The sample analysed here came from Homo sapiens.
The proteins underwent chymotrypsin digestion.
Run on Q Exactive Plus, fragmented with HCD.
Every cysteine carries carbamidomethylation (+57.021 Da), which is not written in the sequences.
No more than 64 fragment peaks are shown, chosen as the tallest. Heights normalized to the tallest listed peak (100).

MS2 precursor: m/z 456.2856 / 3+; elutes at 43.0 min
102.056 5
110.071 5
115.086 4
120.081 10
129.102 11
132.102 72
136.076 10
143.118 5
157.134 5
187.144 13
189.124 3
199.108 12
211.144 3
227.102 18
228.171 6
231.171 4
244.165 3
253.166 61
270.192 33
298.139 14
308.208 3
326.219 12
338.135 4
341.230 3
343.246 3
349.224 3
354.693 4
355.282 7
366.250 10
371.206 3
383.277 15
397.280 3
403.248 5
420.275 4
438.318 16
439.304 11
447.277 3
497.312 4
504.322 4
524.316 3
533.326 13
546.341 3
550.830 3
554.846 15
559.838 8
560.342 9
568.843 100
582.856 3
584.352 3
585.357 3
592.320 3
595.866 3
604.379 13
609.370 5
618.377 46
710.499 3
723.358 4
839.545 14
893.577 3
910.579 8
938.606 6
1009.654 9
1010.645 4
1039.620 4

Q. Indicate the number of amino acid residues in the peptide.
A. The peptide is 12 residues long.

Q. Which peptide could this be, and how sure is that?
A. AIRKKIEPEAVL, probability 99%

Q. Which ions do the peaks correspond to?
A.
ion	m/z
E immonium	102.056
y1	132.102
a2	157.134
EP-CO internal	199.108
EP internal	227.102
y2	231.171
IR internal	270.192
PEA internal	298.139
b3	341.230
b7^2	420.275
b9-H2O^2	524.316
b9^2	533.326
b10-H2O^2	559.838
b10-H2O^2 M+1	560.342
b10^2	568.843
y10-H2O^2	582.856
b11-H2O^2	609.370
b11^2	618.377
b6	710.499
b7	839.545

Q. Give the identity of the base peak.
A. Peak at m/z 568.843, assigned b10^2: the first 10 residues (AIRKKIEPEA), charge 2+.